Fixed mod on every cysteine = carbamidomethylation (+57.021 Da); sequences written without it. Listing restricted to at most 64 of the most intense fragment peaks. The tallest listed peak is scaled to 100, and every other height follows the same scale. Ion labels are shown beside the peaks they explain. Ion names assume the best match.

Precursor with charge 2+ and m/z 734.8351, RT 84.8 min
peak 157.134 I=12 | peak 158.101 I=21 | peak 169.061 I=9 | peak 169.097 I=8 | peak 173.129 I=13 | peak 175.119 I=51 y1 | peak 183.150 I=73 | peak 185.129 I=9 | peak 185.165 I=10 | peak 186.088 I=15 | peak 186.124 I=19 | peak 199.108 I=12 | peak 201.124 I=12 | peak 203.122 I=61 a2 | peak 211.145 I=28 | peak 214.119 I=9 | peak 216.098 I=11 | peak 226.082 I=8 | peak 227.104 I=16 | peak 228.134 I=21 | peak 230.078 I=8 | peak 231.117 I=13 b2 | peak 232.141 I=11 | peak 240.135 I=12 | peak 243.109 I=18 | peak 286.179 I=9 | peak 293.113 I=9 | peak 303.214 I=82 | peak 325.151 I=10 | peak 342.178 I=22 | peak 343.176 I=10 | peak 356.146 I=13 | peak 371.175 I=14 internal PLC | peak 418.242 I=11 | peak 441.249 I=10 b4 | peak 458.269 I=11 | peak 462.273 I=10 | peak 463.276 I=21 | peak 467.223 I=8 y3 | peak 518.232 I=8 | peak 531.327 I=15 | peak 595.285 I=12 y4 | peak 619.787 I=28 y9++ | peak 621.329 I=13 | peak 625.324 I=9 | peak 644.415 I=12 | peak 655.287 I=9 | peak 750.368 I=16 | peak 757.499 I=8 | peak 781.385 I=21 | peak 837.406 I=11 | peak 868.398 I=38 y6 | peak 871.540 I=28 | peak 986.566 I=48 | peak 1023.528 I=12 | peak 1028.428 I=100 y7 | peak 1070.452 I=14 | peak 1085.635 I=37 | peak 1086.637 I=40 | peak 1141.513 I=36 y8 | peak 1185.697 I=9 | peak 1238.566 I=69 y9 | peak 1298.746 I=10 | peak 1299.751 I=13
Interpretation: MVPLCSWQYER
Estimated confidence: very likely, 90%
Next best: -
Modifications: only the fixed ones; Formula: C65H97N17O18S2; Monoisotopic mass: 1467.6639 Da; Precursor mass error: -5.6 ppm; Matched intensity: 33%; Bond coverage: 7 of 10; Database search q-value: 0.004; Protein: carnitine O-palmitoyltransferase (101737109, A0A8R2AIX3); Residues: 299-309; Organism: Bombyx mori; Order not shown by the fragments: M1-V2, S6-W7, Y9-E10

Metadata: Sample species: Bombyx mori. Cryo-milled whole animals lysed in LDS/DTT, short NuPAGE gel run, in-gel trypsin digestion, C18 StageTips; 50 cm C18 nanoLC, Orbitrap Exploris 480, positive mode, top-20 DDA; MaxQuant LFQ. The sample: material: whole animal; time: egg, freshly laid (white); stage: egg. The proteins had been digested by trypsin. Fragmentation was carried out by HCD, with Orbitrap Exploris 480 as the instrument.